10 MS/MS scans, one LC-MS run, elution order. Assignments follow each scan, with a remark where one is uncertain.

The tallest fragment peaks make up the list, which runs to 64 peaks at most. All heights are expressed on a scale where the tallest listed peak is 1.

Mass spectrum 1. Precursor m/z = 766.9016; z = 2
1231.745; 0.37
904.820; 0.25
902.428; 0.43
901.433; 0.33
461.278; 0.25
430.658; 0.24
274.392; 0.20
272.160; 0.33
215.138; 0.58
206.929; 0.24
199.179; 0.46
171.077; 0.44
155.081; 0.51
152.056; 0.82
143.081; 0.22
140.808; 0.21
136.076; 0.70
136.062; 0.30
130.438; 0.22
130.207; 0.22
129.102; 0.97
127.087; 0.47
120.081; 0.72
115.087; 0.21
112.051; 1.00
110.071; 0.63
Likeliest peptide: unassigned

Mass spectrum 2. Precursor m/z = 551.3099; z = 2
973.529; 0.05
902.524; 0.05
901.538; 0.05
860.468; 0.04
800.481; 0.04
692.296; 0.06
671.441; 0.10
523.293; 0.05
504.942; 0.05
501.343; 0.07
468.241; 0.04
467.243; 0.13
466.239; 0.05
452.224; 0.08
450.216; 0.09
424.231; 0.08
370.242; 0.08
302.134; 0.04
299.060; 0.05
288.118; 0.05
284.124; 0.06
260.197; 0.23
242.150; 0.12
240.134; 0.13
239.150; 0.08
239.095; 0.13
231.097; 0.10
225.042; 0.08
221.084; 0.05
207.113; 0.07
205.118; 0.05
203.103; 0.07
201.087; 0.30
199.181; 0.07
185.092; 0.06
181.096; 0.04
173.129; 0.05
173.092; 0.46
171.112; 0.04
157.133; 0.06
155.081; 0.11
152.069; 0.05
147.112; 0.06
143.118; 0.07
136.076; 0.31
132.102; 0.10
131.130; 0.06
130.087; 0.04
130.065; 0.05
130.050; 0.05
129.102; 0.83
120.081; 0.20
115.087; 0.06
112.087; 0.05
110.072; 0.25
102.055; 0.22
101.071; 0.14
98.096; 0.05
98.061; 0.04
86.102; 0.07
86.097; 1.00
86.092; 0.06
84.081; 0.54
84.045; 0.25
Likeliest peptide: AETEGILQKL, 0.90
What each peak is: E-H2O immonium 84.045; K-NH3 immonium 84.081; L/I immonium 86.097; Q immonium 101.071; E immonium 102.055; y1 132.102; a2 173.092; b2 201.087; y2 260.197; b3-H2O 284.124; internal TEG 288.118; b3 302.134; y3-H2O 370.242; y4 501.343; y6 671.441; y7 800.481; y8 901.538

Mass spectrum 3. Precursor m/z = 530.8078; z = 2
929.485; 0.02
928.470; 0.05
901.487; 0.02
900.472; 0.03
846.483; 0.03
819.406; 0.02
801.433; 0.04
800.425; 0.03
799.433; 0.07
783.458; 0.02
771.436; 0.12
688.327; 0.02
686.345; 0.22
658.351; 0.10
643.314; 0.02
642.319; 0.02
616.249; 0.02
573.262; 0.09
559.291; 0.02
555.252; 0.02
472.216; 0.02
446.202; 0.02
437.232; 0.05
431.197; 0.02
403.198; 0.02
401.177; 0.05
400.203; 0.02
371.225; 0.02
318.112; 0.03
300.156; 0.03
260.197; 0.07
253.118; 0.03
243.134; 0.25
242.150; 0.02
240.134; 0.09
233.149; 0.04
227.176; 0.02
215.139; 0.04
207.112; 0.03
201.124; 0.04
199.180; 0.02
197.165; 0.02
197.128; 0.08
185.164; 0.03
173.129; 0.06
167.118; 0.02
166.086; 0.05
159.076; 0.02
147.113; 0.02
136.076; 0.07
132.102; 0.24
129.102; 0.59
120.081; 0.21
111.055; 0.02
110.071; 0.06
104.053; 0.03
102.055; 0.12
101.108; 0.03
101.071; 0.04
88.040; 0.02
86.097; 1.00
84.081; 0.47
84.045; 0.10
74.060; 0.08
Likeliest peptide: KMADILEKI, 0.40
What each peak is: E-H2O immonium 84.045; K-NH3 immonium 84.081; L/I immonium 86.097; D immonium 88.040; a1 101.108; E immonium 102.055; M immonium 104.053; y1 132.102; y2 260.197; internal ADI 300.156; internal MAD 318.112; y3-H2O 371.225; internal MADI 431.197; b4 446.202; b5 559.291; y7-H2O 783.458

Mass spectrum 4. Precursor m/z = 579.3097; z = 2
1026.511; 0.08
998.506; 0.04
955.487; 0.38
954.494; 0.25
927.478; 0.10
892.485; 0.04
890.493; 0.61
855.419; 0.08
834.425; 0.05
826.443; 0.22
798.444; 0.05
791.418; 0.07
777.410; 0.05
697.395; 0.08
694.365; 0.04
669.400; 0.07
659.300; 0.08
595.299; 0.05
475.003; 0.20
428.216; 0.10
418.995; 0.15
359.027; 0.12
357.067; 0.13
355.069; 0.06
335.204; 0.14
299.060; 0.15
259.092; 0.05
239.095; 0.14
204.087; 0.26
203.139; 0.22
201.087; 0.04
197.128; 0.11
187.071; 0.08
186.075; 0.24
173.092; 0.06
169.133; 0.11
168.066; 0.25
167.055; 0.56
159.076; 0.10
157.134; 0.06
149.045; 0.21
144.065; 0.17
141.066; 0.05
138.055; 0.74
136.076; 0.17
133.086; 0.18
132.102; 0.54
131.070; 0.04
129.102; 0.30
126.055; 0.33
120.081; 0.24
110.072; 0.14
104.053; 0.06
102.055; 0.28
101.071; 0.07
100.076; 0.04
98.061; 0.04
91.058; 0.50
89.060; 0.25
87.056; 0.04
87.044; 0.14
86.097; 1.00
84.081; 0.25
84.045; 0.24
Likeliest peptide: GEIRQLEEAL, 0.75
What each peak is: E-H2O immonium 84.045; L/I immonium 86.097; Q immonium 101.071; E immonium 102.055; y1 132.102; a2 159.076; b2 187.071; y2 203.139; a6 669.400; b6 697.395; a7 798.444; b7 826.443; b8 955.487

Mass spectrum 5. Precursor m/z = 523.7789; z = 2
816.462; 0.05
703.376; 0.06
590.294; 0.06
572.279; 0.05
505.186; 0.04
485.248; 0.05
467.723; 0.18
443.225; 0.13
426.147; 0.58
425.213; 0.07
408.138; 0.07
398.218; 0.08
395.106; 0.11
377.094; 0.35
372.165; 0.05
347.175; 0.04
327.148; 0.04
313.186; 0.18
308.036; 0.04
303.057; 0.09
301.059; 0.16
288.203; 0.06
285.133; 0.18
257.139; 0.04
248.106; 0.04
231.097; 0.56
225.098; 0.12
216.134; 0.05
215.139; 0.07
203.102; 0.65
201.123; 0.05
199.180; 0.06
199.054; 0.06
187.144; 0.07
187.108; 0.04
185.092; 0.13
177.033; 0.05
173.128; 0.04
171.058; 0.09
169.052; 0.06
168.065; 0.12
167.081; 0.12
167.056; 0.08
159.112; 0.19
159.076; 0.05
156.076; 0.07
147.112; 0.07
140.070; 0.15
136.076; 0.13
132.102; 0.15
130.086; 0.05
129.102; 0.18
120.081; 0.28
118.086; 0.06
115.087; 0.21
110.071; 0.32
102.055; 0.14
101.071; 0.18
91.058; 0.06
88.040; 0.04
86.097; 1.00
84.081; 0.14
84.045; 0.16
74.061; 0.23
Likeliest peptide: TEILFHSSL, 0.95
What each peak is: a1 74.061; E-H2O immonium 84.045; L/I immonium 86.097; E immonium 102.055; H immonium 110.071; F immonium 120.081; y1 132.102; y2-H2O 201.123; a2 203.102; internal HS 225.098; b2 231.097; internal FH-CO 257.139; internal FH 285.133; internal FHS 372.165; internal LFH 398.218; y4-H2O 425.213; y4 443.225; internal LFHS 485.248; y5-H2O 572.279; y5 590.294; y6 703.376; y7 816.462

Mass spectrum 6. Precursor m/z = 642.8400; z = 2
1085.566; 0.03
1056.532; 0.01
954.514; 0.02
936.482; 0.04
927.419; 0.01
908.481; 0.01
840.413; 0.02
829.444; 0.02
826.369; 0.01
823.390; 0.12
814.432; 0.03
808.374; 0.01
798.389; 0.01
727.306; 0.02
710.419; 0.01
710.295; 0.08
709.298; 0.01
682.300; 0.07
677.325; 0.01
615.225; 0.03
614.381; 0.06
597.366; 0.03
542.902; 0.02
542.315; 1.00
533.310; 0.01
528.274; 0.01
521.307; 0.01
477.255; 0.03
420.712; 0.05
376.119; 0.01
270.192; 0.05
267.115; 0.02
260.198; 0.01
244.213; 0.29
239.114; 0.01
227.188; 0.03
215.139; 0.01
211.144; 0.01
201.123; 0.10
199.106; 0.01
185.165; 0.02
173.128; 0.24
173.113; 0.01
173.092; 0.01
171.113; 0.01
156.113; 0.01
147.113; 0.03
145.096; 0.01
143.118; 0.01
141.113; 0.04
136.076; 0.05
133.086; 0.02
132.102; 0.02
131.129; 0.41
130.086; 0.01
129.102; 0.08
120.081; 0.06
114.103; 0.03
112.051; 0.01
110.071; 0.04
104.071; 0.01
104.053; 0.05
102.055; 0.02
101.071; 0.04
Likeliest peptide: no reliable match

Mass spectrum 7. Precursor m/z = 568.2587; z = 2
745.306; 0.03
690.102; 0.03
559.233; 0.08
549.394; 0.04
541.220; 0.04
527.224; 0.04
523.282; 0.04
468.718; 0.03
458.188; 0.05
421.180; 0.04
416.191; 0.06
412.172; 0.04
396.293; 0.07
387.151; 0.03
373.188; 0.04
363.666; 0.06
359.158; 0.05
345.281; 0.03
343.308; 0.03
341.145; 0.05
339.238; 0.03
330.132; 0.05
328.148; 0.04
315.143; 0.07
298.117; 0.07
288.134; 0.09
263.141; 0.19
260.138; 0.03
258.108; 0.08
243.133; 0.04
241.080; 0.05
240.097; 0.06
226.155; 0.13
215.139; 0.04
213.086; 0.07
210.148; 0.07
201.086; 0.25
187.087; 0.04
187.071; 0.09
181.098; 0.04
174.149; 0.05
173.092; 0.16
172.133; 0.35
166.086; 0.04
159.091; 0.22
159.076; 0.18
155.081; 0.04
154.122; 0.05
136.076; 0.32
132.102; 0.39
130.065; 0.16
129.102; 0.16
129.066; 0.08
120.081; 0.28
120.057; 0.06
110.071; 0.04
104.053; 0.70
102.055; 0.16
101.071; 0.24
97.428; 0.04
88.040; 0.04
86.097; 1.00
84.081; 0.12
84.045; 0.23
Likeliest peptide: AEEQTWQML, 0.98
What each peak is: E-H2O immonium 84.045; L/I immonium 86.097; Q immonium 101.071; E immonium 102.055; M immonium 104.053; y1 132.102; W immonium 159.091; a2 173.092; b2 201.086; internal EQ-H2O 240.097; internal EQ 258.108; internal TW-CO 260.138; y2 263.141; internal TW 288.134; internal WQ 315.143; b3 330.132; internal EQT-H2O 341.145; internal EQT 359.158; y3-H2O 373.188; internal EEQ 387.151; internal QTW 416.191; b4 458.188; b5-H2O 541.220; b5 559.233; b6 745.306

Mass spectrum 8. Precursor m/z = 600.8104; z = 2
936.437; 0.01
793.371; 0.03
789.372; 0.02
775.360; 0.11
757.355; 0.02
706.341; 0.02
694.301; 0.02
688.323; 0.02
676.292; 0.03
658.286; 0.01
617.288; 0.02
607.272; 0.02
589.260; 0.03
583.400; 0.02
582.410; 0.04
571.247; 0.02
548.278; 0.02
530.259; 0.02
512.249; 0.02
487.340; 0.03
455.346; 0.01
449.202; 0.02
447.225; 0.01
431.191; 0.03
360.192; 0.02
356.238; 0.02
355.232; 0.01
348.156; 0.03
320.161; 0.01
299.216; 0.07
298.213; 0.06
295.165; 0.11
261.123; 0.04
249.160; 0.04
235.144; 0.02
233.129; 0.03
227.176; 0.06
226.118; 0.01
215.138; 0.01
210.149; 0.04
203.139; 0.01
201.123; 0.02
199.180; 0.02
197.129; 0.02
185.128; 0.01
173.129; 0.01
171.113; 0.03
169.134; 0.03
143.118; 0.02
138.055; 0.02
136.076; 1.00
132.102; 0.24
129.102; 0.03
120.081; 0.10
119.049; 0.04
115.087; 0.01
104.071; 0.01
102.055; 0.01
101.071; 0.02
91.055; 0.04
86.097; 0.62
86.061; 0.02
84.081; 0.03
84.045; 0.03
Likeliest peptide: VPYSTSASLYI, 0.98
What each peak is: L/I immonium 86.097; y1 132.102; Y immonium 136.076; a2 169.134; internal SL-CO 173.129; b2 197.129; internal SL 201.123; internal PY-CO 233.129; internal PY 261.123; y2 295.165; internal PYS 348.156; b3 360.192; b4 447.225; internal PYST 449.202; b5-H2O 530.259; b5 548.278; internal PYSTSA 607.272; b6-H2O 617.288; b7 706.341; b8-H2O 775.360; b8 793.371

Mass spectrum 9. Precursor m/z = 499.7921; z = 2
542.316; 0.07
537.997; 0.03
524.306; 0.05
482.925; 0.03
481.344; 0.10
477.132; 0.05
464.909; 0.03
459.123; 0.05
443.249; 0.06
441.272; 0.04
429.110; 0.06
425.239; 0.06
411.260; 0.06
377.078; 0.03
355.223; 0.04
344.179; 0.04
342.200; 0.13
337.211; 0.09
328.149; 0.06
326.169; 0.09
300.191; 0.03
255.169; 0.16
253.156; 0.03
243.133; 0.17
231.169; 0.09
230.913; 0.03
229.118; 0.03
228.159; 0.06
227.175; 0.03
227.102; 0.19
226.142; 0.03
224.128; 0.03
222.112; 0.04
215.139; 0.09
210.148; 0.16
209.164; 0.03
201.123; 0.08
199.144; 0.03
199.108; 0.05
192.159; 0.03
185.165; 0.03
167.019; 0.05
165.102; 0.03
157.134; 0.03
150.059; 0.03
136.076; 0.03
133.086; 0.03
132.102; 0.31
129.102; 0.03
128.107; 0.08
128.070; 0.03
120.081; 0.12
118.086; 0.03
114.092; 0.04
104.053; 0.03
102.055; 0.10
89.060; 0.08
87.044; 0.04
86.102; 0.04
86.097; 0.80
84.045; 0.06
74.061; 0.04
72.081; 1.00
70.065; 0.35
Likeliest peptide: LEVVTPEVL, 0.90
What each peak is: P immonium 70.065; V immonium 72.081; T immonium 74.061; E-H2O immonium 84.045; L/I immonium 86.097; E immonium 102.055; y1-H2O 114.092; y1 132.102; internal TP 199.108; internal VV 199.144; internal VT 201.123; a2 215.139; internal PE 227.102; internal EV 229.118; y2 231.169; b2 243.133; internal VVT 300.191; internal PEV 326.169; internal TPE 328.149; b3 342.200; b4 441.272; b5-H2O 524.306; b5 542.316

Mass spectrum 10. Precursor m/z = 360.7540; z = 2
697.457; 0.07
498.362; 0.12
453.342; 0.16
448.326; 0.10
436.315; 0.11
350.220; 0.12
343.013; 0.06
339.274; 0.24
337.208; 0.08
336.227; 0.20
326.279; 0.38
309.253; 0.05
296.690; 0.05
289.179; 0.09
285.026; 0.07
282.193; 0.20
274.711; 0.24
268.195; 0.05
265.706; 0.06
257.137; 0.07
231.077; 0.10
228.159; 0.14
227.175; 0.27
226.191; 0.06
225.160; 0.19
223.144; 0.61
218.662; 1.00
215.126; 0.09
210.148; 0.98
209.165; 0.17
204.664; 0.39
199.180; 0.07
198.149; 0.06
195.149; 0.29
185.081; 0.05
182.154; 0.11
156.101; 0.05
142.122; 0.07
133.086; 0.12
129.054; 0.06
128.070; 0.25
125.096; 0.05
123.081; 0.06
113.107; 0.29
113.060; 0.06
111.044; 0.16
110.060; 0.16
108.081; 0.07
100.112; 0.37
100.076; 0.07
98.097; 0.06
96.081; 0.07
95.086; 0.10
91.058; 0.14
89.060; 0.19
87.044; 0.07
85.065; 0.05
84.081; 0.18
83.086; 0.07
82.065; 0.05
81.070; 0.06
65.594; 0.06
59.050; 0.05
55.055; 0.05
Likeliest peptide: not identified

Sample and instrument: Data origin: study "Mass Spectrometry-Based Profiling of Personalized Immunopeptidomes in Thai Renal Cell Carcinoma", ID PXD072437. Origin (species): Homo sapiens. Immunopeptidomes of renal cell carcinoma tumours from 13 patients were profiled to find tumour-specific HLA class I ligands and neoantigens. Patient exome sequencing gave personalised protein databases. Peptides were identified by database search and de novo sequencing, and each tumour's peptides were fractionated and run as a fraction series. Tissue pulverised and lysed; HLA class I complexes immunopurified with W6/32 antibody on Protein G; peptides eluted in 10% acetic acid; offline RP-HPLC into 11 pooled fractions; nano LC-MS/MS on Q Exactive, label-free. Sample conditions: material: kidney tumour tissue; clinical group: renal cell carcinoma; extract: HLA class I immunopeptides (W6/32 immunoprecipitation); fraction: 5. Was there a digestion step? No, the peptides were measured without protease treatment. Run on Q Exactive HF.